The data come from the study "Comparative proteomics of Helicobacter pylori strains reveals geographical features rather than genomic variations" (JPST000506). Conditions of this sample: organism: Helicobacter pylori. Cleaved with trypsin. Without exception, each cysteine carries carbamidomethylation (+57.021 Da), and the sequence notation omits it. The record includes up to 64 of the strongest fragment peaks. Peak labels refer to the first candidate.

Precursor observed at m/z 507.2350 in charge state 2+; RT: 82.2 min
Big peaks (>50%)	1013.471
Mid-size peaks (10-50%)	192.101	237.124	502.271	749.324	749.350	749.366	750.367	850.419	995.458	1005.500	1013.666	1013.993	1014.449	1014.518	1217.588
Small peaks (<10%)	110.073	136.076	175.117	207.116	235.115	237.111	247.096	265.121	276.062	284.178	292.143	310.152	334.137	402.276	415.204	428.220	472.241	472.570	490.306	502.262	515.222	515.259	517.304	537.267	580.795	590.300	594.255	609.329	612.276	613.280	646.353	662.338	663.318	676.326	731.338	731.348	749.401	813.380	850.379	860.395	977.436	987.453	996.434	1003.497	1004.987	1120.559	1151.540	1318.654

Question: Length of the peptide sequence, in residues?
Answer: It has 9 residues.

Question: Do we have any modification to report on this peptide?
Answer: No modification to report.

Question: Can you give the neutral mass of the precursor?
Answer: In daltons, 1012.455, from (m/z − 1.00728) × 2.

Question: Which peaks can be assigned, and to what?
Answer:
284.178  y2
428.220  y4
515.259  y5
662.338  y6
749.350  y7
850.419  y8
265.121  b2
731.348  y7-H2O
334.137  b3-H2O
237.124  a2
1013.471  p
110.073  immonium H
136.076  immonium Y

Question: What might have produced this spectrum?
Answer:
1) YTSFSGSHK (99%)

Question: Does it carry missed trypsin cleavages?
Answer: Zero.

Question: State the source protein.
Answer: UDP-3-O-acyl-N-acetylglucosamine deacetylase (lpxC, O25692, Helicobacter pylori), residues 252 to 260.